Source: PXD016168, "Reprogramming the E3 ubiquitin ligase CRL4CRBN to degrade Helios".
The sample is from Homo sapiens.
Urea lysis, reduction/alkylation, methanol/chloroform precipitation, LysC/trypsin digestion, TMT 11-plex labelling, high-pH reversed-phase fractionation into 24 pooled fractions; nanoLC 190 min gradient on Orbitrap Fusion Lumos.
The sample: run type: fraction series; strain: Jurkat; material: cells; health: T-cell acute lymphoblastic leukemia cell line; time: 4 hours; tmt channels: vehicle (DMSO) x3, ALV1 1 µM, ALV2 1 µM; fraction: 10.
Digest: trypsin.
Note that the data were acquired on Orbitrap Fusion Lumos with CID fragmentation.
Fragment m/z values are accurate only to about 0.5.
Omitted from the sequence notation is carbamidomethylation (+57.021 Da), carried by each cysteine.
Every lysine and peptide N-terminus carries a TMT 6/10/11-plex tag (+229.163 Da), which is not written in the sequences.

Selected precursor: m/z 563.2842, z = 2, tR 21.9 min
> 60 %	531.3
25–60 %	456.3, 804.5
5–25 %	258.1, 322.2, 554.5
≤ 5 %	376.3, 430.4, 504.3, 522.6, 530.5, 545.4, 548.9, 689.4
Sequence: NTLMDM[Oxidation]R
Assignment confidence: probable, 90%
PTMs: oxidation on M6 | Chemical formula: C42[13C]4H81N12[15N]O15S2 | Calculated mass: 1124.5521 Da | Matched intensity: 34% | Taxon: Homo sapiens | Precursor neutral mass: 1124.554 Da | Order taken from the database: N1-M4, M6-R7
Ion assignments: [(322.2, "y2"), (530.5, "a3"), (554.5, "p-H2O++"), (689.4, "b4"), (804.5, "b5")]